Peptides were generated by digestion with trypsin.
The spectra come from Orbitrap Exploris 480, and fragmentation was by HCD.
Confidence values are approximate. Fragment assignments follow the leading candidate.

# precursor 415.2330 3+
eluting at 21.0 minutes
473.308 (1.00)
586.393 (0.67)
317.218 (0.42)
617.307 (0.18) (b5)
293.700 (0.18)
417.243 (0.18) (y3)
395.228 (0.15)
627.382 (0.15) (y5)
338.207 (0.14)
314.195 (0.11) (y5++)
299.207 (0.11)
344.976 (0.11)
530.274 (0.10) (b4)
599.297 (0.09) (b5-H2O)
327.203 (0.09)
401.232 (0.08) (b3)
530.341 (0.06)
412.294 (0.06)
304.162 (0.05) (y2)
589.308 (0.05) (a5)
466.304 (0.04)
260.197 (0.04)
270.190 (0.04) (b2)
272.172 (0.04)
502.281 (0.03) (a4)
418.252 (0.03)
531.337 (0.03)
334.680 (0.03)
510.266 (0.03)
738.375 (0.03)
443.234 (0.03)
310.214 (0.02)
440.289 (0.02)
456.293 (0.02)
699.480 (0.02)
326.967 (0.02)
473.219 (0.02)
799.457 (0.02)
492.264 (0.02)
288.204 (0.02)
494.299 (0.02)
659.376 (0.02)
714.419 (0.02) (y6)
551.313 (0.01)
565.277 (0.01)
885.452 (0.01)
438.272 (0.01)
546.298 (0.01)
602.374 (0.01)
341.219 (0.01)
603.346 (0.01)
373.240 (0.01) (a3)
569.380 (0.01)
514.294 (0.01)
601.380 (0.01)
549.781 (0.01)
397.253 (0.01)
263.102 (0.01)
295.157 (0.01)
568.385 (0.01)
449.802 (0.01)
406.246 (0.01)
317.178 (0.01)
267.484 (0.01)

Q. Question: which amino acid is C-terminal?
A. Arginine, R.

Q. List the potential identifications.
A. RLMESPLLER 99%
Probable second peptide in the scan: ELLGVGIK, 2+, precursor 414.76. Ions: 260.197 = y2, 317.218 = y3, 473.308 = y5, 586.393 = y6, 699.480 = y7